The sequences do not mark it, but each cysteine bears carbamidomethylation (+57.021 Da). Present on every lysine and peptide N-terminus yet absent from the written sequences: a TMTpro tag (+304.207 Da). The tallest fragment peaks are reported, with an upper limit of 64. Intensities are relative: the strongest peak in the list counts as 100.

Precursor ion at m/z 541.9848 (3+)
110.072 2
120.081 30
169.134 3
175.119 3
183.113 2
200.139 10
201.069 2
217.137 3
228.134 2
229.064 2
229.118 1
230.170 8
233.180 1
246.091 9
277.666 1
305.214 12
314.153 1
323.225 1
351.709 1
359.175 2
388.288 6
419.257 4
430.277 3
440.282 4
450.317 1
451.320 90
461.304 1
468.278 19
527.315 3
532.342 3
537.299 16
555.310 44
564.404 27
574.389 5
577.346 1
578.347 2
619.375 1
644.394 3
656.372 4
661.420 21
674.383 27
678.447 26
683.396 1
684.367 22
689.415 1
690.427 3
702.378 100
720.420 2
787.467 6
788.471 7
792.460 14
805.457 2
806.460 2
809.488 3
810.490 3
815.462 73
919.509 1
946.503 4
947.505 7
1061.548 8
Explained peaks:
* 451.32 = y(1) +K
* 564.40 = y(2) +L
* 678.45 = y(3) +N
* 809.49 = y(4) +M
* 468.28 = b(1) +Y
* 555.31 = b(2) +S
* 702.38 = b(3) +F
* 815.46 = b(4) +L
* 946.50 = b(5) +M
* 661.42 = y(3)-17
* 792.46 = y(4)-17
* 537.30 = b(2)-18
* 684.37 = b(3)-18
* 440.28 = a(1)
* 527.32 = a(2)
* 674.38 = a(3)
* 787.47 = a(4)
* 200.14 = NL-28 internal
* 228.13 = NL internal
* 246.09 = MN internal
* 359.18 = LMN internal
* 120.08 = immonium F
* 305.21 = whole tag
Possible identities:
1) YSFLMNLK 99%
Modifications: only the fixed ones
Calculated monoisotopic mass: 1622.9351 Da
Share of listed intensity explained: 84%
Backbone bonds with an ion: 7 of 7
From protein: Unconventional myosin-Ic (MYO1C, A0A9F2R652)
Protein's organism: Python bivittatus
Observed mass: 1622.933 Da

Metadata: organism=Python bivittatus. Experimental condition: material: heart ventricle tissue; mixed: pooled feeding timepoints (TMT multiplex). Enzyme: trypsin. Analysis was carried out on Q Exactive HF-X. The software merged each recognised isotope cluster into one peak at charge 1.